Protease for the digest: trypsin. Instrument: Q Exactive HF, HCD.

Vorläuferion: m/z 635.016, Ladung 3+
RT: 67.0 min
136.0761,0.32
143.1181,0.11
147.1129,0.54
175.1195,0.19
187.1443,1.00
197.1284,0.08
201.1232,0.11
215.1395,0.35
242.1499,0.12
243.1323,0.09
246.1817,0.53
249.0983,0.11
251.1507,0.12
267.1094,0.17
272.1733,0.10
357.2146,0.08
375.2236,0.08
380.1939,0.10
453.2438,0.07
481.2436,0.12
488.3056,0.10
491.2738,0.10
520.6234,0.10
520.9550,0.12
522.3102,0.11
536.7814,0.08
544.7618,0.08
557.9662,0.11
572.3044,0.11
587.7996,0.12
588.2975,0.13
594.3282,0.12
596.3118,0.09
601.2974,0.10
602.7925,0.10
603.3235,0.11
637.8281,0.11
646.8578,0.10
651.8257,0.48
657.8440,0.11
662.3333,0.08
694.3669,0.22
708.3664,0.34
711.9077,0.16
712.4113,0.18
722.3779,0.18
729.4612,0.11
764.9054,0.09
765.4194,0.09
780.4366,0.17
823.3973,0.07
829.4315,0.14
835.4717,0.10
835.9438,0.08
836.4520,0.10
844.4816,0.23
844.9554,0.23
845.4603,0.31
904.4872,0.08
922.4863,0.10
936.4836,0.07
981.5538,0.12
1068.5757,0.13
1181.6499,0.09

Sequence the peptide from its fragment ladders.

A precursor at m/z 635.016 with charge 3+ means a neutral mass of 1902.026 Da.

y series, reading in from the C-terminus, initial value water plus a proton (19.018):
y1 147.1129: +128.0951 = K
y2 246.1817: +99.0688 = V
y3 375.2236: +129.0419 = E
y4 488.3056: +113.0820 = L/I
y6 729.4612: +241.1556 = a gap consistent with L/I + Q
y7 844.4816: +115.0204 = D
y8 981.5538: +137.0722 = H
y9 1068.5757: +87.0219 = S
y10 1181.6499: +113.0742 = L/I
How far from the last y ion to MH+? 721.38 = residues left unassigned

b series read N-terminus first; origin at a proton (1.007):
b2 215.1395: +214.1322 = a gap consistent with L/I + T
b4 481.2436: +266.1041 = a gap consistent with E + H
b5 594.3282: +113.0846 = L/I
b6 722.3779: +128.0497 = Q
b7 835.4717: +113.0938 = L/I
b8 922.4863: +87.0146 = S

Combined: [214.1322 Da][266.1041 Da]LQLSHD[241.1556 Da]LEVK. These steps give only the mass of each gap. Each L may be isoleucine.

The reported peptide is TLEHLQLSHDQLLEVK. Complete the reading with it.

- TL: calculated 214.132, observed 214.1322
- EH: calculated 266.102, observed 266.1041
- QL: calculated 241.143, observed 241.1556
Whole peptide: calculated 1902.021 Da, measured 1902.026.

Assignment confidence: 0.99
Fragment matches: 147.1129 is y1, 187.1443 is a2, 197.1284 is b2-H2O, 201.1232 is LS internal, 215.1395 is b2, 242.1499 is LQ internal, 243.1323 is LE internal, 246.1817 is y2, 249.0983 is EH-H2O internal, 251.1507 is HL internal, 267.1094 is EH internal, 357.2146 is y3-H2O, 375.2236 is y3, 380.1939 is LEH internal, 453.2438 is b8-NH3^2, 481.2436 is b4, 488.3056 is y4, 491.2738 is y8^2, 520.6234 is y13^3, 520.9550 is y13^3 M+1, 587.7996 is b10^2, 588.2975 is b10^2 M+1, 594.3282 is b5, 646.8578 is y11-NH3^2, 651.8257 is b11^2, 708.3664 is b12^2, 711.9077 is y12^2, 712.4113 is y6-NH3, 722.3779 is b6, 729.4612 is y6, 764.9054 is b13^2, 780.4366 is y13^2, 829.4315 is b14^2, 835.4717 is b7, 835.9438 is y14-H2O^2, 836.4520 is y14-NH3^2, 844.4816 is y7, 844.9554 is y14^2, 845.4603 is y14^2 M+1, 904.4872 is b8-H2O, 922.4863 is b8, 981.5538 is y8, 1068.5757 is y9, 1181.6499 is y10